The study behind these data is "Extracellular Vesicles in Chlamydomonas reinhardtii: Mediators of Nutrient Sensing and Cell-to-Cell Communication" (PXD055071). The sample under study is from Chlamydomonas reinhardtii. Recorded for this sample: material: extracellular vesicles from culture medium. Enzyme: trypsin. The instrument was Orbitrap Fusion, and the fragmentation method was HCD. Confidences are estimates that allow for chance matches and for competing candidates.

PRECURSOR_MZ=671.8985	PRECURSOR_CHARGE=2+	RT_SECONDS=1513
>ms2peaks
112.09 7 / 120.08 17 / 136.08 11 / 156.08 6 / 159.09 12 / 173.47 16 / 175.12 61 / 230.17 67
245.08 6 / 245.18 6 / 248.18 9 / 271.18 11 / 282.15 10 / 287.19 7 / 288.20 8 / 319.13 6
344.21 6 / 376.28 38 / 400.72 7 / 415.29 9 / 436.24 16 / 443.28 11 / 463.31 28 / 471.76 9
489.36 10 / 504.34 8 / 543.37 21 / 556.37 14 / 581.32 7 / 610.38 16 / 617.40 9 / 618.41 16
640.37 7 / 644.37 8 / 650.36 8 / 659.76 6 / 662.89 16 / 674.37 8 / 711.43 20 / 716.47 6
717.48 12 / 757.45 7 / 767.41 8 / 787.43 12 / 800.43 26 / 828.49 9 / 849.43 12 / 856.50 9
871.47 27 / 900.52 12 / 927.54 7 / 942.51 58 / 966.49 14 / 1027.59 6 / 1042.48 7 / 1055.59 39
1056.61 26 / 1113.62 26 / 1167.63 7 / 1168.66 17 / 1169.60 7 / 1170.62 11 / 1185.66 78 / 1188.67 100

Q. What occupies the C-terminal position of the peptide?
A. Arginine, R.

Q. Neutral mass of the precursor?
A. The neutral mass is 1341.782 Da, from (m/z − 1.00728) × 2.

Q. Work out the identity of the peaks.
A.
mz,ion
175.12,y1
288.20,y2
543.37,y5
787.43,y7
900.52,y8
1056.61,y10
287.19,b1
344.21,b2
443.28,b3
556.37,b4
800.43,b6
871.47,b7
942.51,b8
1055.59,b9
271.18,y2-NH3
415.29,a3
662.89,prec-H2O++
112.09,R-NH3 immonium
230.17,intact tag

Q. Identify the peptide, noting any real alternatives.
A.
#1 [TMT6plex]-GGVIDEAALLR, probability 0.99

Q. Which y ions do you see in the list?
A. y1, y2, y5, y7, y8 and y10.

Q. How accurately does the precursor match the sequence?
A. The mass error is +0.4 ppm, as the calculated m/z is 671.8982.